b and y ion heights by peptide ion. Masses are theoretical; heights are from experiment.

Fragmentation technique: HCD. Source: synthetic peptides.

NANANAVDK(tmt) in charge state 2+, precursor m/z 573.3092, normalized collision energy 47
186.087	96	b2
300.130	30	b3
371.167	14	b4
376.276	100	y1
491.303	77	y2
590.371	34	y3
661.408	18	y4
775.451	12	y5

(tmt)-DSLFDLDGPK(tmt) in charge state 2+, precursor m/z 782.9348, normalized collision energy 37
345.197	28	b1
376.276	18	y1
432.229	23	b2
473.328	16	y2
530.350	100	y3
545.313	20	b3
645.377	9	y4
692.382	9	b4
758.461	14	y5
807.409	40	b5
873.488	6	y6
920.493	5	b6
1020.556	5	y7
1035.520	30	b7
1092.541	4	b8
1133.640	1	y8
1220.672	3	y9

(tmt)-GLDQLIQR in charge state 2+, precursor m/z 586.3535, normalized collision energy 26
175.119	25	y1
515.303	100	b3
643.361	17	b4
657.404	83	y5
756.445	33	b5
869.529	25	b6
997.588	25	b7